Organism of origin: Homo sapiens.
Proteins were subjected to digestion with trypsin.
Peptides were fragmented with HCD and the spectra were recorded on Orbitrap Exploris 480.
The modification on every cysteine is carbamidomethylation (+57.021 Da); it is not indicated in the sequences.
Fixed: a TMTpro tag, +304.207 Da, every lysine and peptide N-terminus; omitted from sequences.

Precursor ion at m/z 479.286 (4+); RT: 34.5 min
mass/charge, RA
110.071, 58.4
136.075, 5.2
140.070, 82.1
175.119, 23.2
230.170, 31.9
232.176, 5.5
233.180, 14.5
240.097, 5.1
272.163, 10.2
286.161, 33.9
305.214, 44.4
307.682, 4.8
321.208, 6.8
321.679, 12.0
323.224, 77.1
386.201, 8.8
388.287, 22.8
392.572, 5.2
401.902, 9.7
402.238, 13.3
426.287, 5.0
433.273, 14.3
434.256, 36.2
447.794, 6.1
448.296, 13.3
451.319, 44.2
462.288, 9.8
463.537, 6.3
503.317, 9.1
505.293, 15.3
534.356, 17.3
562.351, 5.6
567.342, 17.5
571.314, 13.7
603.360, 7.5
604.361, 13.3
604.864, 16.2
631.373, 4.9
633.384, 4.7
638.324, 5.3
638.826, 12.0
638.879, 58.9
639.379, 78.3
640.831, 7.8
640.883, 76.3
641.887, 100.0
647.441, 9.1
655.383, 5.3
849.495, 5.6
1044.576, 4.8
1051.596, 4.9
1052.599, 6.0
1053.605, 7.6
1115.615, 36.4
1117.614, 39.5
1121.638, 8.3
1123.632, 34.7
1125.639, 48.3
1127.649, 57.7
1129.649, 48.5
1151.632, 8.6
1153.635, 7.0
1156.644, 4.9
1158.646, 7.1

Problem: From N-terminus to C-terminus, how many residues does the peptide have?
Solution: Peptide length = 8 residues.

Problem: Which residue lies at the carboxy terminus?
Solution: Lysine, symbol K.

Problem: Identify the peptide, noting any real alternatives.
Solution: EHAEKLM(+15.99)K
Probability: 99%
Alternatives: none in contention

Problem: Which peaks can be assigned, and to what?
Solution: 110.07 H immonium; 286.16 b_2++; 305.21 cleaved tag; 321.68 b_3++; 386.20 b_4++; 401.90 b_5+++; 402.24 b_5+++ M+1; 434.26 b_1; 451.32 y_1; 534.36 y_2-CH4SO; 571.31 b_2; 647.44 y_3-CH4SO

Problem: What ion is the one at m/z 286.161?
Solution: For m/z 286.161, the assignment is b_2++: the first 2 residues (EH), charge 2+.

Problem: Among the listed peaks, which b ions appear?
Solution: b1, b2, b3, b4 and b5.